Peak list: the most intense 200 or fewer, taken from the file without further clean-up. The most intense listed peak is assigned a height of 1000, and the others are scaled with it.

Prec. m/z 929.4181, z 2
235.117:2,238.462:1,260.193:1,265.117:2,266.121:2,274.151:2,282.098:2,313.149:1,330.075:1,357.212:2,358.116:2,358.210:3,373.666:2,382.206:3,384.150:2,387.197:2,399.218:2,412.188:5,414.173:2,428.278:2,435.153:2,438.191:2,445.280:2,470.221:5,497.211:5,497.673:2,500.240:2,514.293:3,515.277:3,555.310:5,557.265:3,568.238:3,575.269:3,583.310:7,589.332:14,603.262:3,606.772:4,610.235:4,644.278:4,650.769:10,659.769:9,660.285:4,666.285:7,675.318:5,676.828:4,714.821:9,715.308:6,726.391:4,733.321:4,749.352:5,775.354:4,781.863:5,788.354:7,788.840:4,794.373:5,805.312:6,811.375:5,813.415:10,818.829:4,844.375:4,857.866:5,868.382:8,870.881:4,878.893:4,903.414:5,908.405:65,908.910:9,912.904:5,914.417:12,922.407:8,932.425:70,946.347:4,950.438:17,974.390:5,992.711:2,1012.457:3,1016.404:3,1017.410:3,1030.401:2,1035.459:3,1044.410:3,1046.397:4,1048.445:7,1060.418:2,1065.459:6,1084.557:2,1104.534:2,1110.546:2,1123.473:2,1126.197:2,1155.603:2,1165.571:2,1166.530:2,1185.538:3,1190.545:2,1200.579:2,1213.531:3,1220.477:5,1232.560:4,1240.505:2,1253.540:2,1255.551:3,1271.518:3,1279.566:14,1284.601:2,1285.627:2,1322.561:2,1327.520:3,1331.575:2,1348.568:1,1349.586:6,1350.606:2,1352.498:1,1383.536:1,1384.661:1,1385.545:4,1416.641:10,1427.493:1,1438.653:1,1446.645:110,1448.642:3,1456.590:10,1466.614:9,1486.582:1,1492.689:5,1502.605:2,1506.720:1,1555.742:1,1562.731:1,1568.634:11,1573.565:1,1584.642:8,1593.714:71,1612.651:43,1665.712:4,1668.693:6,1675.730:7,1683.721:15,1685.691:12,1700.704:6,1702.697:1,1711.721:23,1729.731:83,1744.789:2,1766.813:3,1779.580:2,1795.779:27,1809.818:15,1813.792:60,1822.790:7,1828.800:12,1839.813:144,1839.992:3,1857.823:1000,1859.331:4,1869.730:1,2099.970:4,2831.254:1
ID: not identified
Measured neutral mass: 1856.822 Da

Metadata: Sample organism: Mus musculus. The proteins had been digested by trypsin. Source instrument: timsTOF Pro. Processing: isotope clusters collapsed and converted to charge 1; other peaks left as measured.